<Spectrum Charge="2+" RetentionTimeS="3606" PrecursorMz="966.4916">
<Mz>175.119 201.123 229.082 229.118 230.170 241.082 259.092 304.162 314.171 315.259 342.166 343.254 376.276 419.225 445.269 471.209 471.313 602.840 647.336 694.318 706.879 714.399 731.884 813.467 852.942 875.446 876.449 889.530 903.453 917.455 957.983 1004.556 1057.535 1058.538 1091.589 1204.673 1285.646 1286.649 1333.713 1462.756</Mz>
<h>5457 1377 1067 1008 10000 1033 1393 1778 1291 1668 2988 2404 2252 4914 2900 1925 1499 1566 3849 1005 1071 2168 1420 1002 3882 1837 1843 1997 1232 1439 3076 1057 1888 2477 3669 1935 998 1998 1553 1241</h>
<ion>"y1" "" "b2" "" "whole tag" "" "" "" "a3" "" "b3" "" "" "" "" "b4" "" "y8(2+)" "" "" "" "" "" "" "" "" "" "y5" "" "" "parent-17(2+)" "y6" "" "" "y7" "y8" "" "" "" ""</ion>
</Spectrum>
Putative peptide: [Acetyl]-ADLEEQLSDEEK[TMT6plex]VR - 0.98
Chemical formula: C78[13C]4H135N20[15N]O32 | Calculated monoisotopic mass: 1930.9687 Da | Mass error: -0.0 ppm | Explained intensity: 40% | Protein: F-actin-capping protein subunit alpha-2 (Capza2, P47754) | Residues: 2-15 | Species: Mus musculus | Precursor neutral mass: 1930.969 Da | Order taken from the database: A1-D2, E5-Q6, E10-V13

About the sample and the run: The biological source of the sample is Mus musculus. Experimental condition: strain: C57BL/6J; material: quadriceps muscle; extract: TiO2 phosphopeptide enrichment (acetyl-lysine flow-through); sex: male; mixed groups: young, aged, aged + Corylin, pooled reference. The protein sample was treated with trypsin for digestion. Mass spectrometer: Orbitrap Fusion Lumos.